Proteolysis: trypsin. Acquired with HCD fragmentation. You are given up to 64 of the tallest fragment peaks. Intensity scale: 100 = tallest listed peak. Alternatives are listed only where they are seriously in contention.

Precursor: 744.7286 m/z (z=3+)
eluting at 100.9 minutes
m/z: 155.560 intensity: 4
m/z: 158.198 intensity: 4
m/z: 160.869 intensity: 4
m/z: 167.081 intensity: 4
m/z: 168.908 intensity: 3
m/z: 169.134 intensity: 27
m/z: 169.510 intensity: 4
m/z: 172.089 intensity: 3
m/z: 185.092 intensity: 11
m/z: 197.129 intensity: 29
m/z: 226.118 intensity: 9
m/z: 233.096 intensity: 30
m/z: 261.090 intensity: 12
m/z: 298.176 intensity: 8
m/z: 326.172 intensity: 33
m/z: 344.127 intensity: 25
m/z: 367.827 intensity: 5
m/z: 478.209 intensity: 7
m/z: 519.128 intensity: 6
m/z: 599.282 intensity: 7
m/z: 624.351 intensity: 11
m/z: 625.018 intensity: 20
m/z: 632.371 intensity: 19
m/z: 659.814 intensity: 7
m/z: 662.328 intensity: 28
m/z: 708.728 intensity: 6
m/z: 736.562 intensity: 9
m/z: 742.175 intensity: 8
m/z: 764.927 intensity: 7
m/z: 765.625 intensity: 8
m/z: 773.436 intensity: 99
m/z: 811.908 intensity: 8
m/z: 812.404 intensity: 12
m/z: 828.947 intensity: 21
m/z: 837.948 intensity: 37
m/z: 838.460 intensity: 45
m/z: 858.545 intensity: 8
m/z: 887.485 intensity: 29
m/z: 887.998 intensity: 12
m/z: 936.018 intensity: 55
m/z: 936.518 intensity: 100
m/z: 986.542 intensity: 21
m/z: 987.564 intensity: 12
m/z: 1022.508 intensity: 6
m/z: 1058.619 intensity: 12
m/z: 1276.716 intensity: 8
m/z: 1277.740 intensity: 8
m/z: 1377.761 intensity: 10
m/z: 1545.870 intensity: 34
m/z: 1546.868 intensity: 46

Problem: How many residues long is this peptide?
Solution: The peptide is 20 residues long.

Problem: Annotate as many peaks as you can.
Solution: 169.134 = int PV-CO; 197.129 = int PV; 233.096 = a2; 261.090 = b2; 298.176 = int TPV; 326.172 = int PVE; 344.127 = b3-H2O; 624.351 = y17 3+; 632.371 = y5; 764.927 = y14-NH3 2+; 773.436 = y14 2+; 828.947 = y15-H2O 2+; 837.948 = y15 2+; 858.545 = y7; 887.485 = y16 2+; 936.018 = y17 2+; 936.518 = y17 2+ 13C; 986.542 = y18 2+; 987.564 = y8; 1058.619 = y9; 1276.716 = y11; 1377.761 = y12; 1545.870 = y14; 1546.868 = y14 13C

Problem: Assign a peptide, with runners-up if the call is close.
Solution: EMTPVEPATFAAELISRLEK
Est. probability: 0.99